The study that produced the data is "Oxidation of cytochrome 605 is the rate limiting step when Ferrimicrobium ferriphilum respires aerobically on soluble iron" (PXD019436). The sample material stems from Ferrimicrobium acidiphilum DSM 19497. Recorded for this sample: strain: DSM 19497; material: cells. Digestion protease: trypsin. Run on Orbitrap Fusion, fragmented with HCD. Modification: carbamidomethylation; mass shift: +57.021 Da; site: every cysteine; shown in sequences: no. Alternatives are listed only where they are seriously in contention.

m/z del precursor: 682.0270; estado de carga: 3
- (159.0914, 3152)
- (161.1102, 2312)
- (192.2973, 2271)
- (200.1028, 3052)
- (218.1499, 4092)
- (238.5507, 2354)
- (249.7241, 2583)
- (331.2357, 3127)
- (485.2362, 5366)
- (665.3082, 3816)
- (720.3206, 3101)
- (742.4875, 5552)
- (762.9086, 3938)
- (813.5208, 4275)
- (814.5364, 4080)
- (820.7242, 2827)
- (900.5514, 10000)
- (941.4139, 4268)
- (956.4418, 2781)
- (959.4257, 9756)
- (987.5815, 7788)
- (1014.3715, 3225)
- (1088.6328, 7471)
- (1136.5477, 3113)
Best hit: GAQDLQGSAQTSSANLAIIAK
Posterior probability: 90%
Other candidates: none
Chemical formula: C85H146N26O32
Theoretical neutral mass: 2043.0596 Da
Error: -0.2 ppm
Share of listed intensity explained: 51%
Bond coverage: 8 of 20
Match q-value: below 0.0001
Measured neutral mass: 2043.059 Da
Residues whose order the peaks leave open: G1-L5, Q6-Q10, N15-I18, A20-K21
Peak identities:
218.1499	y2
331.2357	y3
742.4875	y7
813.5208	y8
900.5514	y9
987.5815	y10
1088.6328	y11
485.2362	b5
956.4418	b10
200.1028	internal-AQ